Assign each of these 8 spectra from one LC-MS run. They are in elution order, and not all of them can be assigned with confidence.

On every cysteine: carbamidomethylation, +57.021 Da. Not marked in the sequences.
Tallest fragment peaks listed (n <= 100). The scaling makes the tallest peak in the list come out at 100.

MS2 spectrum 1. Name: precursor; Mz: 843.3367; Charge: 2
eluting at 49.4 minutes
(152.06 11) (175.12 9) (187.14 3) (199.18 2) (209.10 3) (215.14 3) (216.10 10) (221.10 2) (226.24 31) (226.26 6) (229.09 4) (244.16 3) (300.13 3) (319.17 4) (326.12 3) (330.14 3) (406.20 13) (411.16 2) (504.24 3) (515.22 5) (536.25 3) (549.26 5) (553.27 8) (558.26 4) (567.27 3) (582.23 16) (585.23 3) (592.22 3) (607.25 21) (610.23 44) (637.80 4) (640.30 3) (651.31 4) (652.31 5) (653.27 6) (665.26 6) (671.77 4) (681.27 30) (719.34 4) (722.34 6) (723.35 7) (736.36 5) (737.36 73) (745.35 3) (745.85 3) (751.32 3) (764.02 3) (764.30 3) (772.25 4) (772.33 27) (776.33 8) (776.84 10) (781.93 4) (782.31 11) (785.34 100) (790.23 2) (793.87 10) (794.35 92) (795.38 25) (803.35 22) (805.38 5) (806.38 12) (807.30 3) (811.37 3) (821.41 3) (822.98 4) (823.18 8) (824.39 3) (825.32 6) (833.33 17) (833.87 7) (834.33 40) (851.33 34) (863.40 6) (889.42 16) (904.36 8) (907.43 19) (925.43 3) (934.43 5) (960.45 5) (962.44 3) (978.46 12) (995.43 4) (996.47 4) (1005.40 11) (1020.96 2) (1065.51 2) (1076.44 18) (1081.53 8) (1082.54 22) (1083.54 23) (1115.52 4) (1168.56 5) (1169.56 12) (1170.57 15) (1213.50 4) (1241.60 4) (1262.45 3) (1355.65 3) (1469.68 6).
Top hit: [Gln->pyro-Glu]-QTMEHATS[Phospho]PSFSGSR, 99%
Theoretical neutral mass: 1684.6553 Da
Marked peaks: 175.12 -> y1 | 209.10 -> int. HA | 319.17 -> y3 | 326.12 -> b3-H2O | 406.20 -> y4 | 536.25 -> y5-NH3 | 553.27 -> y5 | 558.26 -> y11-H3PO4 2+ | 582.23 -> a5 | 592.22 -> b5-H2O | 607.25 -> y11 2+ | 610.23 -> b5 | 640.30 -> y6 | 653.27 -> a6 | 671.77 -> y12 2+ | 681.27 -> b6 | 719.34 -> y7-H2O | 737.36 -> y7 | 782.31 -> b7 | 794.35 -> parent-H3PO4 2+ | 806.38 -> y8-H3PO4 | 834.33 -> parent-H2O 2+ | 851.33 -> b8-H3PO4 | 904.36 -> y8 | 907.43 -> y9-H3PO4 | 978.46 -> y10-H3PO4 | 1005.40 -> y9 | 1076.44 -> y10 | 1115.52 -> y11-H3PO4 | 1213.50 -> y11 | 1262.45 -> b11-H2O
Another precursor seems to contribute: SQNNASPYVAFNQDK/2 at m/z 841.89, with 216.10 -> b2 | 330.14 -> b3 | 504.24 -> y4 | 515.22 -> b5 | 651.31 -> y5 | 722.34 -> y6 | 1081.53 -> y9 | 1168.56 -> y10

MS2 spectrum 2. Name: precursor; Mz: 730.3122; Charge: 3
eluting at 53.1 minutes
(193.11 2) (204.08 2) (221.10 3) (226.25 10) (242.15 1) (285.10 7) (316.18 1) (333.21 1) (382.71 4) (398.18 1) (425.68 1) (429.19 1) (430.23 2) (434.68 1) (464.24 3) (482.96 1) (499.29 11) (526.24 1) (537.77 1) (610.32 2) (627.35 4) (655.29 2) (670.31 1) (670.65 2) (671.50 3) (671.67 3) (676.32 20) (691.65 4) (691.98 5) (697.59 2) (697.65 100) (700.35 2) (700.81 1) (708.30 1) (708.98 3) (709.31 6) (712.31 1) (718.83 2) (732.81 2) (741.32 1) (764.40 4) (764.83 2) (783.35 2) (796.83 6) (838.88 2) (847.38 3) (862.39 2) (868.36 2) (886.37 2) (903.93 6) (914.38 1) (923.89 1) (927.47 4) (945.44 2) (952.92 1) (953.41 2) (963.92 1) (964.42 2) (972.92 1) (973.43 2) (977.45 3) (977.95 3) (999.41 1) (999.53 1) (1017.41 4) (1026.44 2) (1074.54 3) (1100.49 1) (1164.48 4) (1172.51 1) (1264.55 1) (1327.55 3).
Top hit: HM[Oxidation]IQEGSSMFYHQPS[Phospho]SVK, 90% / HM[Oxidation]IQEGSSMFYHQPSS[Phospho]VK, 10%
The doubt is over which residue is modified.
Theoretical neutral mass: 2187.9119 Da
Marked peaks for the leading candidate: 221.10 -> b2-CH4SO | 242.15 -> int. IQ | 285.10 -> b2 | 333.21 -> y3 | 382.71 -> y7-H3PO4 2+ | 398.18 -> b3 | 429.19 -> int. YHQ | 434.68 -> b8-H2O 2+ | 464.24 -> y8-H3PO4 2+ | 499.29 -> y5-H3PO4 | 526.24 -> b4 | 537.77 -> y9-H3PO4 2+ | 627.35 -> y6-H3PO4 | 655.29 -> b5 | 697.65 -> parent-H3PO4 3+ | 708.30 -> y6-NH3 | 708.98 -> parent-CH4SO 3+ | 709.31 -> parent-CH4SO 3+ 13C | 712.31 -> b6 | 718.83 -> y13-H3PO4 2+ | 732.81 -> b12 2+ | 764.40 -> y7-H3PO4 | 783.35 -> y14-H3PO4 2+ | 796.83 -> b13 2+ | 847.38 -> y15-H3PO4 2+ | 862.39 -> y7 | 868.36 -> b8-H2O | 886.37 -> b8 | 903.93 -> y16-H3PO4 2+ | 927.47 -> y8-H3PO4 | 952.92 -> y16 2+ | 953.41 -> b9-CH4SO | 972.92 -> b17-H3PO4 2+ | 973.43 -> b17-H3PO4 2+ 13C | 977.45 -> y17-H3PO4 2+ | 977.95 -> y17-H3PO4 2+ 13C | 999.41 -> b9-H2O | 1017.41 -> b9 | 1026.44 -> y17 2+ | 1074.54 -> y9-H3PO4 | 1100.49 -> b10-CH4SO | 1164.48 -> b10 | 1172.51 -> y9 | 1327.55 -> b11

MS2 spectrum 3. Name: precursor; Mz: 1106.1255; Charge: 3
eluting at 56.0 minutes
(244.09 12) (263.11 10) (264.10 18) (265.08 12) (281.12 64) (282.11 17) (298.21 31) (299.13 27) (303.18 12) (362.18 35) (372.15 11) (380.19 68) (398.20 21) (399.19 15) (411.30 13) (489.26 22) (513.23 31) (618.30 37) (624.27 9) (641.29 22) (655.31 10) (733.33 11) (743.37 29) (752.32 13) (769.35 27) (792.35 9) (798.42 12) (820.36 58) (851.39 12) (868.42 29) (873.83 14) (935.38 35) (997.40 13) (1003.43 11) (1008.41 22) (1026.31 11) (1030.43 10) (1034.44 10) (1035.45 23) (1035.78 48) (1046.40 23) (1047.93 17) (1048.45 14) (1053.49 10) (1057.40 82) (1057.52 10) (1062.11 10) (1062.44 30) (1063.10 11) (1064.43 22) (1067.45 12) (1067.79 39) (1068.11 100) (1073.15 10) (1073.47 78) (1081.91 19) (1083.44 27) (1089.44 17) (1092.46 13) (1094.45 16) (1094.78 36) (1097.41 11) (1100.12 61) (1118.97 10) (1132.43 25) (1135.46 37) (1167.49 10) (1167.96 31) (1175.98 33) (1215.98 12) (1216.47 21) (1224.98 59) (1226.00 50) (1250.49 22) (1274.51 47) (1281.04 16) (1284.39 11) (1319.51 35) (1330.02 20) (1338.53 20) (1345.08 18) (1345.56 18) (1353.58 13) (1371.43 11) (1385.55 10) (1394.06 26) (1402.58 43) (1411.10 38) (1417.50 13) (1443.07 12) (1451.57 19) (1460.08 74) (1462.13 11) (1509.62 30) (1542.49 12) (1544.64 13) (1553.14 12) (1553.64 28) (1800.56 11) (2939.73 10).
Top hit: NPSVDQQVNATASEESNKS[Phospho]DAEDSDEWQR, 95%
Theoretical neutral mass: 3315.3437 Da
Marked peaks: 244.09 -> int. DQ | 281.12 -> b3-H2O | 282.11 -> b3-NH3 | 299.13 -> b3 | 303.18 -> y2 | 372.15 -> int. DQQ | 380.19 -> b4-H2O | 398.20 -> b4 | 399.19 -> int. PSVD | 489.26 -> y3 | 513.23 -> b5 | 618.30 -> y4 | 624.27 -> b6-NH3 | 641.29 -> b6 | 655.31 -> int. PSVDQQ | 733.33 -> y5 | 752.32 -> b7-NH3 | 769.35 -> b7 | 820.36 -> y6 | 851.39 -> b8-NH3 | 868.42 -> b8 | 873.83 -> y14 2+ | 935.38 -> y7 | 997.40 -> y17-H3PO4 2+ | 1046.40 -> y17 2+ | 1053.49 -> b10 | 1064.43 -> y8 | 1068.11 -> y28 3+ | 1073.47 -> parent-H3PO4 3+ | 1081.91 -> y18 2+ | 1083.44 -> y19-H3PO4 2+ | 1100.12 -> parent-H2O 3+ | 1118.97 -> y20-H3PO4 2+ | 1132.43 -> y19 2+ | 1135.46 -> y9 | 1167.96 -> y20 2+ | 1175.98 -> y21-H3PO4 2+ | 1215.98 -> y21-H2O 2+ | 1216.47 -> y21-NH3 2+ | 1224.98 -> y21 2+ | 1250.49 -> y10 | 1274.51 -> y22 2+ | 1319.51 -> y11-H3PO4 | 1330.02 -> y23-NH3 2+ | 1338.53 -> y23 2+ | 1353.58 -> y24-H3PO4 2+ | 1394.06 -> y24-NH3 2+ | 1402.58 -> y24 2+ | 1411.10 -> y25-H3PO4 2+ | 1417.50 -> y11 | 1451.57 -> y25-NH3 2+ | 1460.08 -> y25 2+ | 1509.62 -> y26 2+ | 1544.64 -> y27-NH3 2+ | 1553.14 -> y27 2+ | 1553.64 -> y27 2+ 13C

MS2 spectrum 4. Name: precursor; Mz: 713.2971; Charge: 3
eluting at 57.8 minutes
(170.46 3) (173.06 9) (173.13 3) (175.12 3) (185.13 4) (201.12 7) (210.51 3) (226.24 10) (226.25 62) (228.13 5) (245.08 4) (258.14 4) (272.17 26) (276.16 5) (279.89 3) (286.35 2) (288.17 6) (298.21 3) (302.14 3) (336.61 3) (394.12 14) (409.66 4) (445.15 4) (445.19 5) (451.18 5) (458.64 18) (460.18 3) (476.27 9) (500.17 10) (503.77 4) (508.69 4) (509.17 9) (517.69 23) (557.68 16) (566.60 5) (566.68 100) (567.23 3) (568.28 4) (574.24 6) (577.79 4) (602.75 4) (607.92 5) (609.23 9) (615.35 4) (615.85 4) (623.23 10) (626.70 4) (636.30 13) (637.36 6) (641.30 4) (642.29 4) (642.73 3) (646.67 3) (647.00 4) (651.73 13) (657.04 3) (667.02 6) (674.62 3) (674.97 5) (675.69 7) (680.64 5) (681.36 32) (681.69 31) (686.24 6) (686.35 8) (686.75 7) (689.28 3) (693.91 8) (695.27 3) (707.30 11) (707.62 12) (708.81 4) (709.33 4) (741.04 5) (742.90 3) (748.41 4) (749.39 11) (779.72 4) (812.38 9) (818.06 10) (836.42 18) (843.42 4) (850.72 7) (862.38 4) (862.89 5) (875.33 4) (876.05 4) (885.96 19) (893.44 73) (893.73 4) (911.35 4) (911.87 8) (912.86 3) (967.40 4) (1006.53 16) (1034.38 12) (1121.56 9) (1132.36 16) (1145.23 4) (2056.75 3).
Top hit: HS[Phospho]THEDETDIGSLCSIEK, 75% / HST[Phospho]HEDETDIGSLCSIEK, 25%
The doubt is over which residue is modified.
Marked peaks for the leading candidate: 173.13 -> int. SL-CO | 201.12 -> int. SL | 245.08 -> int. ED | 258.14 -> y2-H2O | 276.16 -> y2 | 336.61 -> b5 2+ | 394.12 -> b6 2+ | 409.66 -> b7-H3PO4 2+ | 445.19 -> b4-H3PO4 | 458.64 -> b7 2+ | 460.18 -> b8-H3PO4 2+ | 476.27 -> y4 | 500.17 -> b8-H2O 2+ | 503.77 -> y9 2+ | 509.17 -> b8 2+ | 517.69 -> b9-H3PO4 2+ | 557.68 -> b9-H2O 2+ | 566.68 -> b9 2+ | 574.24 -> b5-H3PO4 | 602.75 -> b11-H3PO4 2+ | 623.23 -> b10 2+ | 636.30 -> y5 | 642.73 -> b11-H2O 2+ | 651.73 -> b11 2+ | 680.64 -> parent-H3PO4 3+ | 686.24 -> b12-H2O 2+ | 689.28 -> b6-H3PO4 | 695.27 -> b12 2+ | 707.30 -> parent-H2O 3+ | 707.62 -> parent-NH3 3+ | 749.39 -> y6 | 836.42 -> y7 | 875.33 -> b15 2+ | 893.44 -> y8 | 1006.53 -> y9 | 1034.38 -> b9-H3PO4 | 1121.56 -> y10 | 1132.36 -> b9

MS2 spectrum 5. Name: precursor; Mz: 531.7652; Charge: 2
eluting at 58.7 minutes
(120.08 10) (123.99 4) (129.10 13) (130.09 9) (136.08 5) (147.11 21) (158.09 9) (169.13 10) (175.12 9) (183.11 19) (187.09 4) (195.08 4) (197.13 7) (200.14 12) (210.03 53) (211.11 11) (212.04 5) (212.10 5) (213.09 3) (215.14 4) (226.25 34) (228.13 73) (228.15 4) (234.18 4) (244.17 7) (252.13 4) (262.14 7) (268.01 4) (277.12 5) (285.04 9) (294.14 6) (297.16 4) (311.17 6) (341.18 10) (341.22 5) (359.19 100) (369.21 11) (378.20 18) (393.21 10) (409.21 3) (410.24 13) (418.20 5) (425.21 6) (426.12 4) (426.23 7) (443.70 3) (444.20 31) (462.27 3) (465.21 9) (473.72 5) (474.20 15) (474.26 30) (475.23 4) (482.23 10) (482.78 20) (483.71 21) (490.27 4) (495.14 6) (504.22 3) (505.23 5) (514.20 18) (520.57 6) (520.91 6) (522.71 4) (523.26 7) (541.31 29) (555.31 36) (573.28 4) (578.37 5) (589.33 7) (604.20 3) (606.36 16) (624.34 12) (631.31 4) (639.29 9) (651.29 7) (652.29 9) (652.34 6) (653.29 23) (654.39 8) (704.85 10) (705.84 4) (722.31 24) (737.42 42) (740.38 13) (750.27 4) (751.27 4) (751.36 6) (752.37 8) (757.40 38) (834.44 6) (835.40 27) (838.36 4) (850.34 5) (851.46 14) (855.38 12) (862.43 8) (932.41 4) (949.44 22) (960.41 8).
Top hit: LNLS[Phospho]PVPDK, 99%
Theoretical neutral mass: 1061.5158 Da
Marked peaks: 129.10 -> y1-H2O | 130.09 -> y1-NH3 | 147.11 -> y1 | 169.13 -> int. PV-CO | 197.13 -> int. PV | 200.14 -> a2 | 211.11 -> b2-NH3 | 213.09 -> int. PD | 228.13 -> b2 | 262.14 -> y2 | 341.18 -> y3-H2O | 341.22 -> b3 | 359.19 -> y3 | 369.21 -> y7-H3PO4 2+ | 409.21 -> int. PVPD | 410.24 -> b4-H3PO4 | 418.20 -> y7 2+ | 426.23 -> y8-H3PO4 2+ | 475.23 -> y8 2+ | 482.78 -> parent-H3PO4 2+ | 523.26 -> parent-NH3 2+ | 555.31 -> y5 | 606.36 -> b6-H3PO4 | 624.34 -> y6-H3PO4 | 722.31 -> y6 | 737.42 -> y7-H3PO4 | 835.40 -> y7 | 851.46 -> y8-H3PO4 | 932.41 -> y8-NH3 | 949.44 -> y8

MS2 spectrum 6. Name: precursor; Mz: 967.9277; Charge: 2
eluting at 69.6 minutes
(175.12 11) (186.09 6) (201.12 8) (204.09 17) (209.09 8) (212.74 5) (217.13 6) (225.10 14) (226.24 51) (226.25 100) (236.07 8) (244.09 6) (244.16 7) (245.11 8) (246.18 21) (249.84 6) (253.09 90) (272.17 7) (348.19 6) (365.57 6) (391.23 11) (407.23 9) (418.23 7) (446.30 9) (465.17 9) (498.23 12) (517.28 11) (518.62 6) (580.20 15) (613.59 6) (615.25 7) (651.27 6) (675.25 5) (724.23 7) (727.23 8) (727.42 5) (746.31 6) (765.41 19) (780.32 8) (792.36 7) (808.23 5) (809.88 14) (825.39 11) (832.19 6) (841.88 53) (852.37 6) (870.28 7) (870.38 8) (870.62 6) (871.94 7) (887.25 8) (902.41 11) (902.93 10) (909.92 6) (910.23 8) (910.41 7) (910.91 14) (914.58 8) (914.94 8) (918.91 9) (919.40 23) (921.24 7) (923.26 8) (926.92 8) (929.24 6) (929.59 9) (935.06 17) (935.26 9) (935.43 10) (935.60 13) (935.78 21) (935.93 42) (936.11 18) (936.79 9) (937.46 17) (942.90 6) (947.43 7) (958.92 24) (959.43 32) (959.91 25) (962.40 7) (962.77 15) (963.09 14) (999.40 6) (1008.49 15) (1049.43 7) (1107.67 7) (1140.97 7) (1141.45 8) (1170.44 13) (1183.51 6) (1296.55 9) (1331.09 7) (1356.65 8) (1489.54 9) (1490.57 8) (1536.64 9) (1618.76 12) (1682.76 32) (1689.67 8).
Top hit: DHPDDM[Oxidation]SLAGDGFDTVVK, 99%
Theoretical neutral mass: 1933.8364 Da
Marked peaks: 225.10 -> a2 | 244.09 -> int. AGD | 246.18 -> y2 | 253.09 -> b2 | 446.30 -> y4 | 465.17 -> b4 | 580.20 -> b5 | 727.23 -> b6 | 765.41 -> y7 | 809.88 -> y16-CH4SO 2+ | 841.88 -> y16 2+ | 910.41 -> y17 2+ | 910.91 -> y17 2+ 13C | 935.93 -> parent-CH4SO 2+ | 937.46 -> y9 | 958.92 -> parent-H2O 2+ | 1008.49 -> y10 | 1170.44 -> b11 | 1489.54 -> b14 | 1618.76 -> y16-CH4SO | 1682.76 -> y16 | 1689.67 -> b16

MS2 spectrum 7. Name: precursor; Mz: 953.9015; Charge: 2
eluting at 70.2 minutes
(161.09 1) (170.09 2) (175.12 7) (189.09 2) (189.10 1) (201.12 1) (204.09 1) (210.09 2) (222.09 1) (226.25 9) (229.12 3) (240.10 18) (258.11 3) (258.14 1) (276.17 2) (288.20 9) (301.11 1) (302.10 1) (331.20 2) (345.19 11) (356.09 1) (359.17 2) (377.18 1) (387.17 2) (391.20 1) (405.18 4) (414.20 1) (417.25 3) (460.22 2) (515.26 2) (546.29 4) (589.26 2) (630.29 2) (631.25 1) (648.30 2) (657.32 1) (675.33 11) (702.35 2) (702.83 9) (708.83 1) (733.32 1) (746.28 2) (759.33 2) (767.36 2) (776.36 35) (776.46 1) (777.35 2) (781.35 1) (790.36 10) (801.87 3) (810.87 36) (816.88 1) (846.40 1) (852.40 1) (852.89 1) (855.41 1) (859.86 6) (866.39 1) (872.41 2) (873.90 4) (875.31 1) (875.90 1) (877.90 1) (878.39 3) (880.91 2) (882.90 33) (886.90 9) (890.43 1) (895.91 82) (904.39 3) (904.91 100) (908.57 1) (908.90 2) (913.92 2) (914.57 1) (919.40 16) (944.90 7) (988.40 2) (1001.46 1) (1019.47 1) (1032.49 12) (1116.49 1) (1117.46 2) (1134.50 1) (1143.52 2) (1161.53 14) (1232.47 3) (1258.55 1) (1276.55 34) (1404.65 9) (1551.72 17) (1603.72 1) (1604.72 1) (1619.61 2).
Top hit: STS[Phospho]FKDEIEDEEELR, 99%
Theoretical neutral mass: 1905.7881 Da
Marked peaks: 161.09 -> a2 | 175.12 -> y1 | 189.09 -> b2 | 258.11 -> b3-H3PO4 | 276.17 -> int. FK | 288.20 -> y2 | 356.09 -> b3 | 391.20 -> int. FKD | 405.18 -> b4-H3PO4 | 417.25 -> y3 | 546.29 -> y4 | 631.25 -> b5 | 648.30 -> b6-H3PO4 | 657.32 -> y5-H2O | 675.33 -> y5 | 702.83 -> y11 2+ | 746.28 -> b6 | 767.36 -> y12-H2O 2+ | 776.36 -> y12 2+ | 777.35 -> b7-H3PO4 | 790.36 -> y6 | 810.87 -> y13-H3PO4 2+ | 859.86 -> y13 2+ | 875.31 -> b7 | 890.43 -> b8-H3PO4 | 904.91 -> parent-H3PO4 2+ | 919.40 -> y7 | 944.90 -> parent-H2O 2+ | 988.40 -> b8 | 1019.47 -> b9-H3PO4 | 1032.49 -> y8 | 1134.50 -> b10-H3PO4 | 1143.52 -> y9-H2O | 1161.53 -> y9 | 1232.47 -> b10 | 1258.55 -> y10-H2O | 1276.55 -> y10 | 1404.65 -> y11 | 1551.72 -> y12 | 1619.61 -> b13

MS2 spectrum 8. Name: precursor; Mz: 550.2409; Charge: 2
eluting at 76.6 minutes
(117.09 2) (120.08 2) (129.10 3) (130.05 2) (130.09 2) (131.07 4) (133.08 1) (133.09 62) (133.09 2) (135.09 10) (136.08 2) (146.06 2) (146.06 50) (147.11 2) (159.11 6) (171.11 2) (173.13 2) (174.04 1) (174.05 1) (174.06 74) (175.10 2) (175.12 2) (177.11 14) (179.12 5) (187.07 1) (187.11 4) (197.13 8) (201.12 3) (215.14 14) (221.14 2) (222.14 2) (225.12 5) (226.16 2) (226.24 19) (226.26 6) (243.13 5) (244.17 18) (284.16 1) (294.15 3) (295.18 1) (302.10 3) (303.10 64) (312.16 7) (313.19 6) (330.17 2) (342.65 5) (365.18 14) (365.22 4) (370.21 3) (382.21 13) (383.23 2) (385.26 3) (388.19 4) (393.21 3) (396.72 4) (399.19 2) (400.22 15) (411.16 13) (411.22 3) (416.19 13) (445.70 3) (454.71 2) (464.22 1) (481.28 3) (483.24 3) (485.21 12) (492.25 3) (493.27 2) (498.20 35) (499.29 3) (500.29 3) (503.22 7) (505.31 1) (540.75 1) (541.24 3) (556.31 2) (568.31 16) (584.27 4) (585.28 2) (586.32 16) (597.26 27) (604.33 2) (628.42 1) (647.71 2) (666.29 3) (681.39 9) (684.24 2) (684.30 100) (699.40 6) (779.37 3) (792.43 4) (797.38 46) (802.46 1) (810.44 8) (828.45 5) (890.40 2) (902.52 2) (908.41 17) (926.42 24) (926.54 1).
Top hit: [Acetyl]-MELSVSS[Phospho]PK, 99%
Theoretical neutral mass: 1098.4668 Da
Marked peaks: 129.10 -> y1-H2O | 130.09 -> y1-NH3 | 146.06 -> a1 | 147.11 -> y1 | 159.11 -> int. SV-CO | 173.13 -> int. LS-CO | 174.06 -> b1 | 187.11 -> int. SV | 201.12 -> int. LS | 215.14 -> int. EL-CO | 225.12 -> int. EL-H2O | 226.16 -> y2-H2O | 243.13 -> int. EL | 244.17 -> y2 | 303.10 -> b2 | 312.16 -> int. ELS-H2O | 313.19 -> y3-H3PO4 | 330.17 -> int. ELS | 342.65 -> y6 2+ | 388.19 -> a3 | 399.19 -> y7 2+ | 400.22 -> y4-H3PO4 | 411.16 -> y3 | 416.19 -> b3 | 454.71 -> y8-H2O 2+ | 485.21 -> b4-H2O | 498.20 -> y4 | 499.29 -> y5-H3PO4 | 503.22 -> b4 | 541.24 -> parent-H2O 2+ | 584.27 -> b5-H2O | 586.32 -> y6-H3PO4 | 597.26 -> y5 | 666.29 -> y6-H2O | 684.30 -> y6 | 779.37 -> y7-H2O | 797.38 -> y7 | 828.45 -> y8-H3PO4 | 908.41 -> y8-H2O | 926.42 -> y8

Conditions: The sample material stems from Arabidopsis thaliana. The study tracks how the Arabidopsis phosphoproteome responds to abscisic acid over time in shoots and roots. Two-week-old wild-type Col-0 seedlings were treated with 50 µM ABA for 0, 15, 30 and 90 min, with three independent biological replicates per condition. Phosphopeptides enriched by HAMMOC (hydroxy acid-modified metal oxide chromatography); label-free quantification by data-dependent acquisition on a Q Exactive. Conditions of this sample: strain: Col-0; genotype: wild type; material: root; treatment: abscisic acid (ABA); dose: 50 µM; time: 0 min; extract: phosphopeptide enrichment (HAMMOC). Proteolysis was carried out with trypsin. Instrument used: Q Exactive. Fragmentation used: HCD.